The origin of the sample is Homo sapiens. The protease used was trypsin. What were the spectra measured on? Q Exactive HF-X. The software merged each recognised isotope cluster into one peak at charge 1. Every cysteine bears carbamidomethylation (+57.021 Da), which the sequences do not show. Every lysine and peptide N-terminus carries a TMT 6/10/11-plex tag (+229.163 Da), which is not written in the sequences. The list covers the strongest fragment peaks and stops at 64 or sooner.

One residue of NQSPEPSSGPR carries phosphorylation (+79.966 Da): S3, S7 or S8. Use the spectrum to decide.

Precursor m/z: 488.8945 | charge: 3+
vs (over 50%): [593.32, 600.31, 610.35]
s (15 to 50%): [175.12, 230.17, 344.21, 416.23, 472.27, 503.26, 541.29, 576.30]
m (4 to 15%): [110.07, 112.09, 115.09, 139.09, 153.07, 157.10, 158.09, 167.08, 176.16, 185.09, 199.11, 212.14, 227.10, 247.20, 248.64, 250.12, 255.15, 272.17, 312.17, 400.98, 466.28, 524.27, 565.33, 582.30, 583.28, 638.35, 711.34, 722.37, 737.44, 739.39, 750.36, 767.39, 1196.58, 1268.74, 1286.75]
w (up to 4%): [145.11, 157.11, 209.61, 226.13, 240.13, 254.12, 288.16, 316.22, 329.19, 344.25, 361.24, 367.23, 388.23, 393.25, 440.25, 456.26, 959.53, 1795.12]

S3 carries the modification: NQS(+79.97)PEPSSGPR. Judged by y5 at 503.26 and y6 at 600.31, the fit is to S3 and not to S7. S3, not S8, is consistent with y4 at 416.23, y5 at 503.26 and y6 at 600.31.

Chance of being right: 0.99
Assigned peaks: {"175.12": "y1", "272.17": "y2", "329.19": "y3", "416.23": "y4", "503.26": "y5", "600.31": "y6", "344.21": "b1", "472.27": "b2", "157.11": "y1-H2O", "158.09": "y1-NH3", "255.15": "y2-NH3", "312.17": "y3-NH3", "582.30": "y6-H2O", "583.28": "y6-NH3", "711.34": "y7-H2O", "541.29": "b3-H3PO4", "638.35": "b4-H3PO4", "767.39": "b5-H3PO4", "316.22": "a1", "157.10": "internal-PS-CO", "167.08": "internal-PS-H2O", "185.09": "internal-PS", "199.11": "internal-PE-CO", "227.10": "internal-PE", "112.09": "imm R-NH3", "230.17": "whole tag"}